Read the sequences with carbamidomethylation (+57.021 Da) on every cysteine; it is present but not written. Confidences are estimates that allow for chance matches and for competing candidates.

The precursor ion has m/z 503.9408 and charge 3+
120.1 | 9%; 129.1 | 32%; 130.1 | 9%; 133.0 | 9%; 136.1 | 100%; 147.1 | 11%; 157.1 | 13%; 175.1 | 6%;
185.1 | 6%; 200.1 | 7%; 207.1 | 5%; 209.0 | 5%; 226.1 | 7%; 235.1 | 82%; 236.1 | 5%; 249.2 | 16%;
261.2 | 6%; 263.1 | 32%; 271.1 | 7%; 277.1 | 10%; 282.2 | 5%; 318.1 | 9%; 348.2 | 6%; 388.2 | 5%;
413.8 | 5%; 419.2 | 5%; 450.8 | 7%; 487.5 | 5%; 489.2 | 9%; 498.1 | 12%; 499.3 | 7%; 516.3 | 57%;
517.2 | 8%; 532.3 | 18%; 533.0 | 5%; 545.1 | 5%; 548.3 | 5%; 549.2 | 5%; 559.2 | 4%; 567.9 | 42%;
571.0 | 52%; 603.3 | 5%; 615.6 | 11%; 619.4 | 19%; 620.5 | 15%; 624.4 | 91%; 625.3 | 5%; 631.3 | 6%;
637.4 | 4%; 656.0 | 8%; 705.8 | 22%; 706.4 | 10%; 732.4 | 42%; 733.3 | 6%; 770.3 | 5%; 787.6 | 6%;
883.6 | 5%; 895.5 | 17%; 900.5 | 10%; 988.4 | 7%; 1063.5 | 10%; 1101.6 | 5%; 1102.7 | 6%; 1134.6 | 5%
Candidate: VYLAYLRDPTGNK
Confidence in the match: firm
Chemical formula: C69H108N18O20
Mass error: +1.2 ppm
Explained intensity: 59%
Bond coverage: 11 of 12
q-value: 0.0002
Stretches of unproven order: L6-R7
Peak assignments: 136.1 = Y immonium, 624.4 = y11^2, 235.1 = a2, 516.3 = y5, 567.9 = y10^2, 129.1 = y1-H2O, 263.1 = b2, 705.8 = y12^2, 532.3 = y9^2, 147.1 = y1, 1063.5 = y9, 900.5 = y8, 318.1 = y3, 489.2 = b8-NH3^2 or b8-H2O^2, 517.2 = y5 iso1, 450.8 = y8^2, 348.2 = a3, 631.3 = y6, 261.2 = y2, 770.3 = y7-NH3, 419.2 = y4, 1134.6 = y10

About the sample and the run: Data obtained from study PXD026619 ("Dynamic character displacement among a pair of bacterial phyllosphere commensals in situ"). Species listed for the study: Rhizobium sp. Leaf68 and Sphingomonas sp. Leaf257. Proteolysis: trypsin. Spectra were recorded on Orbitrap Fusion using HCD fragmentation. Expect fragment mass errors of up to 0.5 m/z.